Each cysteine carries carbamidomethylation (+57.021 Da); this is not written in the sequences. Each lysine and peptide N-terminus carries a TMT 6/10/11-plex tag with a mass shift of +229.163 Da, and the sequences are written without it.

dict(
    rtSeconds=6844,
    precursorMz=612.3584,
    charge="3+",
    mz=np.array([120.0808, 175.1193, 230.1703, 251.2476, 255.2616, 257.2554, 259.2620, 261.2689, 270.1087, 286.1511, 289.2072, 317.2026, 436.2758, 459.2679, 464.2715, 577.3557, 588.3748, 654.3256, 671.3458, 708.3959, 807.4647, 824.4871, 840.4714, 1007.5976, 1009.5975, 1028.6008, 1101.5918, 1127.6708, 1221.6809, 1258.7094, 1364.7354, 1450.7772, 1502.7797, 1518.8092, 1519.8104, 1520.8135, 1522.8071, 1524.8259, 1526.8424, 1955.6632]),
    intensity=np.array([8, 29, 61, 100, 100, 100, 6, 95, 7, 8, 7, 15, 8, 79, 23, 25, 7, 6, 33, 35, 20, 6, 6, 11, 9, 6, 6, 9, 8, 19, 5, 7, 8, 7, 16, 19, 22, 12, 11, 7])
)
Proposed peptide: SFIMVKPDGVQR
Reliability: high
Modifications: only the fixed ones
Elemental formula: C77[13C]8H141N19[15N]2O21S
Theoretical neutral mass: 1834.0541 Da
Precursor error: -0.4 ppm
Bond coverage: 8 of 11
From protein: Nucleoside diphosphate kinase (MGAL_10B040864, A0A8B6EKU7)
Organism: Mytilus galloprovincialis
Order not fixed by the main ion series: P7-D8, G9-Q11
Peaks accounted for:
- 459.2679: y4
- 230.1703: whole tag
- 708.3959: b4
- 671.3458: y6
- 175.1193: y1
- 577.3557: b3
- 464.2715: b2
- 807.4647: b5
- 1258.7094: y9
- 317.2026: b1
- 1127.6708: y8
- 286.1511: y2-NH3
- 436.2758: a2
- 120.0808: immonium F
- 289.2072: a1
- 588.3748: int MVK
- 270.1087: int PDG
- 1028.6008: y7
- 654.3256: y6-NH3

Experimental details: Taxon: Mytilus galloprovincialis. The sample: run type: fraction series; material: gills; mixed conditions: control, solvent control (acetone) and TDCPP 10 µg/L at 7 and 28 days; extract: high pH reversed-phase peptide fraction; fraction: fraction 8. Digested with trypsin. Mass spectrometer: LTQ Orbitrap Elite.